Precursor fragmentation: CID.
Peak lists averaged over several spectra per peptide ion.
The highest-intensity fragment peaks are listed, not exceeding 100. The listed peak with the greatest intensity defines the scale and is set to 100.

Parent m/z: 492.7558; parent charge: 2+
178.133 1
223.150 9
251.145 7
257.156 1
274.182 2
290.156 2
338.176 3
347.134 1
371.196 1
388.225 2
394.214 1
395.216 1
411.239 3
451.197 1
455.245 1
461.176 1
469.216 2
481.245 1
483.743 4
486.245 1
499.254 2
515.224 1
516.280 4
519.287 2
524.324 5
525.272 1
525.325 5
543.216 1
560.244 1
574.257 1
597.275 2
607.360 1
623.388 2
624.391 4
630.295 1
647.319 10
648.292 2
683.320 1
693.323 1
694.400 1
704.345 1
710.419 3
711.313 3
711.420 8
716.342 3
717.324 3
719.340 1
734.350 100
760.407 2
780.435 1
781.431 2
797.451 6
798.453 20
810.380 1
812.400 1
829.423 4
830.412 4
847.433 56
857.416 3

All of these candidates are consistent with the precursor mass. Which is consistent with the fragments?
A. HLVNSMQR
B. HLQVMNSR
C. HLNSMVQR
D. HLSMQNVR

Answer D: HLSMQNVR.

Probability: 99%
Marked peaks: 274.18 = y2, 388.23 = y3, 516.28 = y4, 647.32 = y5, 734.35 = y6, 847.43 = y7, 251.15 = b2, 338.18 = b3, 469.22 = b4, 597.28 = b5, 711.31 = b6, 810.38 = b7, 257.16 = y2-NH3, 371.20 = y3-NH3, 499.25 = y4-NH3, 630.30 = y5-NH3, 716.34 = y6-H2O, 717.32 = y6-NH3, 829.42 = y7-H2O, 830.41 = y7-NH3, 223.15 = a2, 683.32 = a6, 483.74 = parent-H2O 2+, 347.13 = int SMQ, 461.18 = int SMQN